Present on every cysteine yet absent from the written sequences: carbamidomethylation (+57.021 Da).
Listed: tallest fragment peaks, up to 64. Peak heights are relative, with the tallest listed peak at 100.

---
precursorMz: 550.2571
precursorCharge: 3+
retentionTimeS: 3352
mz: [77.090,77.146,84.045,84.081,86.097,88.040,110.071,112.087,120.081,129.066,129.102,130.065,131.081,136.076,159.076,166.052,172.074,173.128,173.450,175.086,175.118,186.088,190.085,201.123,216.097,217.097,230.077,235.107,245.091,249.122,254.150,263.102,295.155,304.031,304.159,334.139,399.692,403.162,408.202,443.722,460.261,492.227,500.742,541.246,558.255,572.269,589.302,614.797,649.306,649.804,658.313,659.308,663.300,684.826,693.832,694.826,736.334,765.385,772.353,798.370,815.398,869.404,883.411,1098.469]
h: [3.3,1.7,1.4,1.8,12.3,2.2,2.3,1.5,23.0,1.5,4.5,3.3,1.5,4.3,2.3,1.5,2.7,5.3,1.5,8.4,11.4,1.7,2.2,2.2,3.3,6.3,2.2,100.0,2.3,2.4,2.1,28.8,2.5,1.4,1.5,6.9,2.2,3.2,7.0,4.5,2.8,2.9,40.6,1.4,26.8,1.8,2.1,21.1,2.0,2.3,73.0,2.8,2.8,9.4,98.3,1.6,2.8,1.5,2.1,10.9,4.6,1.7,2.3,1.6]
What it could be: {"DFASIDNAPEERER": 0.99}
Elemental formula: C68H105N21O27
Explained intensity: 88%
Cleavages seen: 11 of 13
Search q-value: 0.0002
Precursor neutral mass: 1647.749 Da
Residues whose order the peaks leave open: D1-F2, P9-E10
Assigned peaks: a2+ (235.107), y12++ (693.832), y11++ (658.313), y8++ (500.742), b2+ (263.102), y9++ (558.255), F immonium (120.081), y10++ (614.797), L/I immonium (86.097), y1+ (175.118), y6-NH3+ (798.370), y12-H2O++ (684.826), y6++ (408.202), b3+ (334.139), internal-SI-CO (173.128), y6+ (815.398), y7++ (443.722), b4-H2O+ (403.162), y8-NH3++ (492.227), y3+ (460.261), y4++ (295.155), b2-H2O+ (245.091), y11-NH3++ (649.804), internal-AS (159.076), internal-DN (230.077), y6-NH3++ (399.692), a1+ (88.040), internal-SI (201.123), y4+ (589.302), y11-H2O++ (649.306), y7-NH3+ (869.404), internal-NA (186.088), y9-NH3+ (1098.469), internal-AS-CO (131.081), y2+ (304.159), R-NH3 immonium (112.087), E-H2O immonium (84.045)

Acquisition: The sample: organism: Loripes orbiculatus with symbionts (Candidatus Thiodiazotropha taylori, Shewanella sp.); material: gill tissue; setting: intertidal seagrass sediment. The digesting enzyme was trypsin. Instrument: Q Exactive HF; fragmentation: HCD.